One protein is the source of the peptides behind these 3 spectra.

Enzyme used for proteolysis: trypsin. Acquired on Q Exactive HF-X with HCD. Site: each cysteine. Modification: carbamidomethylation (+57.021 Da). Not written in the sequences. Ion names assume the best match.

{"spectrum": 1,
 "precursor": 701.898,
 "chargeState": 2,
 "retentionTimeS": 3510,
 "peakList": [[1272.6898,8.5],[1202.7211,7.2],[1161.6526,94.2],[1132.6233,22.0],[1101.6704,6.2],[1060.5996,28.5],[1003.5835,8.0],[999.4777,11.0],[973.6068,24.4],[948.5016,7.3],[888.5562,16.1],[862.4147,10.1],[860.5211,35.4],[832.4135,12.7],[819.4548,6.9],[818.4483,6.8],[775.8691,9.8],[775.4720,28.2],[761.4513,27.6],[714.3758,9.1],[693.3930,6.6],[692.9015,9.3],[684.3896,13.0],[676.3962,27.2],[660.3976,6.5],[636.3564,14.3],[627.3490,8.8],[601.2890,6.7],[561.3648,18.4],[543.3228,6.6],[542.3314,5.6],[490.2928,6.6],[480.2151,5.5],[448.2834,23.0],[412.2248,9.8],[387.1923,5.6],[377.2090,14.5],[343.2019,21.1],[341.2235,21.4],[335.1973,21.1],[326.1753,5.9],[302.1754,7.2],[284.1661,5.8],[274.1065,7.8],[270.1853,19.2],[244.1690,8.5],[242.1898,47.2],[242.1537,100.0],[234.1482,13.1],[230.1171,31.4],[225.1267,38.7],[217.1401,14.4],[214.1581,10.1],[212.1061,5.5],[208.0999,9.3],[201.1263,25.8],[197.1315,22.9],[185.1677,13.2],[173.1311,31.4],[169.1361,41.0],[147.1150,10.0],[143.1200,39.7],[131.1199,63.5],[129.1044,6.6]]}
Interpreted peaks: 129.1044: y1-H2O, 147.1150: y1, 214.1581: a2, 225.1267: b2-NH3, 234.1482: y2, 242.1537: b2, 274.1065: internal TGD, 326.1753: b3-NH3, 335.1973: y3, 343.2019: b3, 387.1923: internal TGDI, 448.2834: y4, 561.3648: y5, 636.3564: y12-H2O++, 676.3962: y6, 692.9015: precursor-H2O++, 693.3930: precursor-NH3++, 775.4720: y7, 888.5562: y8, 1003.5835: y9, 1060.5996: y10, 1161.6526: y11, 1272.6898: y12-NH3
ID: LQTGDIVDILTSK
Certainty: good
Also possible: none found
Probable co-eluting peptide: SLTQLVTVAITEK (2+, m/z 701.92): 201.1263: b2, 302.1754: b3, 377.2090: y3, 490.2928: y4, 543.3228: b5, 660.3976: y6, 761.4513: y7, 860.5211: y8, 973.6068: y9, 1101.6704: y10, 1202.7211: y11

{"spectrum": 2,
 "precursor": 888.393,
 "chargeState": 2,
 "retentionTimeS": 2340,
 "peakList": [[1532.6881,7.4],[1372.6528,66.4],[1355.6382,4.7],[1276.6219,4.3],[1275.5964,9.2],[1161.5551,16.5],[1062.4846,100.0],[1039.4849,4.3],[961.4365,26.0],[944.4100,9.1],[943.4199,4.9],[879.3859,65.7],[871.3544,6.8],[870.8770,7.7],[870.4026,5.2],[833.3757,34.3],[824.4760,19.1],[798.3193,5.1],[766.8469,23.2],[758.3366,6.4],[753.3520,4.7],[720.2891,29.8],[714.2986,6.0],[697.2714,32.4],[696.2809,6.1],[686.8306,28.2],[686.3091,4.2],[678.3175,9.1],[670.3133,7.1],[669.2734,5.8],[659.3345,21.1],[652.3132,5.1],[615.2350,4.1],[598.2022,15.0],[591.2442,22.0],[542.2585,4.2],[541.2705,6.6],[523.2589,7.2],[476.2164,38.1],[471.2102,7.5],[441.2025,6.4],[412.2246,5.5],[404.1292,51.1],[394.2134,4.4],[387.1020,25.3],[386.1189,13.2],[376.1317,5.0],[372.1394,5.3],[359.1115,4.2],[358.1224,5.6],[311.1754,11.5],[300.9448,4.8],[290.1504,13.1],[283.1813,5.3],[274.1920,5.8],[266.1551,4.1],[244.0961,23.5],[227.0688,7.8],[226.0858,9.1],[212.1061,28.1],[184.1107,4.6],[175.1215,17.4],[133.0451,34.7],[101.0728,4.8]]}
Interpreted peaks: 101.0728: a1, 133.0451: imm. C(cam), 175.1215: y1, 184.1107: internal PN-CO, 212.1061: internal PN, 226.0858: b2-H2O, 227.0688: b2-NH3, 244.0961: b2, 290.1504: y2, 311.1754: internal PNV, 372.1394: internal CPN, 376.1317: a3, 386.1189: b3-H2O, 387.1020: b3-NH3, 404.1292: b3, 412.2246: internal PNVT, 471.2102: internal CPNV, 476.2164: y4, 591.2442: y5, 598.2022: b5-NH3, 678.3175: y12-NH3++, 686.8306: y12++, 696.2809: b6-H2O, 697.2714: b6-NH3, 714.2986: b6, 720.2891: y6, 758.3366: y13-NH3++, 766.8469: y13++, 798.3193: b7-NH3, 833.3757: y7, 879.3859: precursor-H2O++, 943.4199: y8-H2O, 944.4100: y8-NH3, 961.4365: y8, 1062.4846: y9, 1161.5551: y10, 1275.5964: y11, 1355.6382: y12-NH3, 1372.6528: y12, 1532.6881: y13
ID: QDCPNVTQLEDGEDR
Certainty: firm
Also possible: none found

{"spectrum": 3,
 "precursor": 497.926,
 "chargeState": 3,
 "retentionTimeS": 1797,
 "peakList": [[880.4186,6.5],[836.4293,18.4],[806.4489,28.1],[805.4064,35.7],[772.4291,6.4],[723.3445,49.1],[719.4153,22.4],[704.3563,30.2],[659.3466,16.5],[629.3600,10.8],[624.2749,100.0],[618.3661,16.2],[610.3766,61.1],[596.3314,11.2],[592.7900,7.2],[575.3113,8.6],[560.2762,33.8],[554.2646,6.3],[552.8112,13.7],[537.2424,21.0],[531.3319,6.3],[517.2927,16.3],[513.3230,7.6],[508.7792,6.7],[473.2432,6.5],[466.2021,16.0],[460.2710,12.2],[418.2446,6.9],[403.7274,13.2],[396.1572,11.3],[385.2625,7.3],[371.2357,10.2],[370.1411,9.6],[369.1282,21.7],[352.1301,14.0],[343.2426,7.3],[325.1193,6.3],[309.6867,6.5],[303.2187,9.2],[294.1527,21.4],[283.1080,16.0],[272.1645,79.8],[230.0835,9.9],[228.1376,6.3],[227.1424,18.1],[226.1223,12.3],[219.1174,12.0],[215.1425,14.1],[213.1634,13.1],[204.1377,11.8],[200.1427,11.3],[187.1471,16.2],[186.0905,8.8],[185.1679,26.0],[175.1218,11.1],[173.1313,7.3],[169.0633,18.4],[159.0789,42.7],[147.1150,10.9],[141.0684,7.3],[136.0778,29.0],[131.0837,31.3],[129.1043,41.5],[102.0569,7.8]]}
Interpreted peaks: 102.0569: a1, 129.1043: y1-H2O, 147.1150: y1, 159.0789: a2, 169.0633: b2-H2O, 283.1080: b3-H2O, 303.2187: y2, 309.6867: y5++, 370.1411: b4-H2O, 403.7274: y7++, 418.2446: y3, 460.2710: y8++, 508.7792: y9-NH3++, 513.3230: y4-H2O, 517.2927: y9++, 531.3319: y4, 552.8112: y10++, 596.3314: y11++, 618.3661: y5, 719.4153: y6, 806.4489: y7
ID: EGNSANLSTSIDRK
Certainty: firm
Also possible: none found
Probable co-eluting peptide: SALVSAGDM(+15.99)K (2+, m/z 497.76): 272.1645: b3, 294.1527: y2, 371.2357: b4, 466.2021: y4, 537.2424: y5, 624.2749: y6, 723.3445: y7, 836.4293: y8

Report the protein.
GTP pyrophosphokinase (rsh, A0A1D2KV69, Brochothrix thermosphacta).

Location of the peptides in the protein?
EGNSANLSTSIDRK (348-361), LQTGDIVDILTSK (443-455), QDCPNVTQLEDGEDR (634-648).

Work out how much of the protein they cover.
42 out of 742 residues (6%).